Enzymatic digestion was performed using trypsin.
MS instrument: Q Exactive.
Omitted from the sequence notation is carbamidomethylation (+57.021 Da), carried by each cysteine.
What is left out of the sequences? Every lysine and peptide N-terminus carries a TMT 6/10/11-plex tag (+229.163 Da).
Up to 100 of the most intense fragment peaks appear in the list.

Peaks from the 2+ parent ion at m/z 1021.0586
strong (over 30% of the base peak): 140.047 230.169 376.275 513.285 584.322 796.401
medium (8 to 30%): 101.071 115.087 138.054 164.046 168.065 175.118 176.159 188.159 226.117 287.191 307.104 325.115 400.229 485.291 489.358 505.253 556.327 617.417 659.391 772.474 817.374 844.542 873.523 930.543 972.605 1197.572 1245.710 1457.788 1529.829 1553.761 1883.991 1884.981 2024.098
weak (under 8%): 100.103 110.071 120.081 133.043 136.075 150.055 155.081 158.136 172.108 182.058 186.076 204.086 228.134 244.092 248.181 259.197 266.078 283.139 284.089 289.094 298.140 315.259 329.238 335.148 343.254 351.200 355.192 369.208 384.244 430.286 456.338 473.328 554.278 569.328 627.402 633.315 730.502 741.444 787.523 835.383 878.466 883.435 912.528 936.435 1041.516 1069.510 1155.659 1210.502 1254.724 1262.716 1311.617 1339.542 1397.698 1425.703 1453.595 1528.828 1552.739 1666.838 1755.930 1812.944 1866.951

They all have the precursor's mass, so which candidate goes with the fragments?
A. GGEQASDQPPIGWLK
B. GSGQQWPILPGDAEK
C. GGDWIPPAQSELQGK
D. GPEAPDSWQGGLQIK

Choice D (GPEAPDSWQGGLQIK). Matching b and y ions: 4 for A, 2 for B, 2 for C and 19 for D.

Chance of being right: 0.99
Marked peaks: intact tag = 230.17; y(1) = 376.28; b(3) = 513.29; b(4) = 584.32; b(6) = 796.40; y(2) = 489.36; b(1) = 287.19; y(6) = 844.54; y(3) = 617.42; a(4) = 556.33; y(11) = 1457.79; y(9) = 1245.71; a(3) = 485.29; y(7) = 972.61; b(9) = 1197.57; imm. Q = 101.07; b(7) = 883.44; b(8) = 1069.51; y(5) = 787.52; b(11) = 1311.62; y(4) = 730.50; a(1) = 259.20; a(8) = 1041.52; y(12) = 1528.83; internal-PEA = 298.14; b(2) = 384.24; internal-GGL = 228.13